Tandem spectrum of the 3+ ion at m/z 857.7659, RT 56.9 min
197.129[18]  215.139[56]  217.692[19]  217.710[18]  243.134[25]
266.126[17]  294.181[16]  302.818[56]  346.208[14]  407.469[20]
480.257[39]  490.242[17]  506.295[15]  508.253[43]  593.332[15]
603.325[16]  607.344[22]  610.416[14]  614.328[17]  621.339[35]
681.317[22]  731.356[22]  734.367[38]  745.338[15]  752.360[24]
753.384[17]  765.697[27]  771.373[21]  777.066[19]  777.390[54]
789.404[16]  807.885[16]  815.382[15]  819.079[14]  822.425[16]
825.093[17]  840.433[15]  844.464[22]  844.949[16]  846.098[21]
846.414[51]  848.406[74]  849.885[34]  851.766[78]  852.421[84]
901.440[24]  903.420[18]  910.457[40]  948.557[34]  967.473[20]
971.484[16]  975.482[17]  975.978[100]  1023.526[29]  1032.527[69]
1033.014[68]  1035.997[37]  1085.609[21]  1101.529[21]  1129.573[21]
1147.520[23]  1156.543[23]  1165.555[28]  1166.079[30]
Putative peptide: EIAGHIMEFSQDQHGSRFIQLK [strong]
PTMs: none; Calculated monoisotopic mass: 2570.2700 Da; Matched intensity: 44%; Protein match: Pumilio homolog 1 (Pum1, Q80U78); Residues: 849-870; Protein's organism: Mus musculus; Neutral mass: 2570.276 Da; Order not shown by the fragments: E1-I2, G4-H5, E8-D12, G15-F18, I19-Q20, L21-K22
Ion assignments:
a2	215.139
b2	243.134
int. QH	266.126
a5	480.257
b5-H2O	490.242
b5	508.253
b6-H2O	603.325
y10^2	607.344
b6	621.339
b7-H2O	734.367
p-H2O^3	851.766
y15-H2O^2	901.440
y15^2	910.457
y8	948.557
y16-NH3^2	967.473
y16^2	975.978
y17-H2O^2	1023.526
y17^2	1032.527
b18^2	1035.997
y9	1085.609
y19^2	1129.573
b20-H2O^2	1147.520
b20^2	1156.543

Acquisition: Organism of origin: Mus musculus. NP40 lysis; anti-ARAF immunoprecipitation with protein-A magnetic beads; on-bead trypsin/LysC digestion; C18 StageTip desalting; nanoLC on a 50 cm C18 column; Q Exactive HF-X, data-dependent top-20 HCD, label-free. Recorded for this sample: strain: NRAS-mutated mouse melanoma cells; material: cultured melanoma cells; medium: HAM F-12 with 10% fetal bovine serum; extract: anti-ARAF immunoprecipitation, on-bead tryptic digest. Proteolysis: trypsin. Instrument used: Q Exactive HF-X. Fragmentation used: HCD.